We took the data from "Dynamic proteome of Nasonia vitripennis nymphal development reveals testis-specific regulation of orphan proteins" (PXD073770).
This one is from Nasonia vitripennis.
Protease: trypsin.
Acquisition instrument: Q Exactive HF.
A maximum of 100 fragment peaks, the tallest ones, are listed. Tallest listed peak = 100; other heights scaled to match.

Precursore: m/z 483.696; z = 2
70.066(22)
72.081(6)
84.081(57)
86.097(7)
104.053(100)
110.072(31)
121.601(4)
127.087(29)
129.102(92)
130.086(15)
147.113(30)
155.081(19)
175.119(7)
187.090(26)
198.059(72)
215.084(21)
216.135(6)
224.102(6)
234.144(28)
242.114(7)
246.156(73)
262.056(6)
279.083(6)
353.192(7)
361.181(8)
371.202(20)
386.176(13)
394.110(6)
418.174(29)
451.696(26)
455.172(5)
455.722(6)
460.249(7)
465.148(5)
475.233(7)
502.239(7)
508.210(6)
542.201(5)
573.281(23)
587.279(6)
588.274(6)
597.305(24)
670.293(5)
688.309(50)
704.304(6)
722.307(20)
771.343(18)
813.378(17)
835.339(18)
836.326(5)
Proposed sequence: MM[Oxidation]DAMHSK, probability 99%
Calculated mass: 965.3769 Da
Share of listed intensity explained: 60%
Cleavages seen: 7 of 7
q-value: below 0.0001
Protein match: Uncharacterized protein (A0A7M7TCF4)
Position in protein: 600-607
Peak labels:
147.113: y1 +K
234.144: y2 +S
371.202: y3 +H
502.239: y4 +M
573.281: y5 +A
688.309: y6 +D
835.339: y7 +M[Oxidation]
418.174: y7(2+)
279.083: b2 +MM[Oxidation]
394.110: b3 +D
465.148: b4 +A
129.102: y1-H2O
130.086: y1-NH3
216.135: y2-H2O
353.192: y3-H2O
670.293: y6-H2O
771.343: y7-CH4SO
386.176: y7-CH4SO(2+)
215.084: b2-CH4SO
451.696: p-CH4SO(2+)
455.172: DAMH internal
84.081: imm K-NH3
104.053: imm M
110.072: imm H
Likely interfering peptide: GPSEHVDAR (2+), giving b2 155.081, y1 175.119, b3 242.114, y2 246.156, y3 361.181, y4 460.249, b5 508.210, b7 722.307, y7 813.378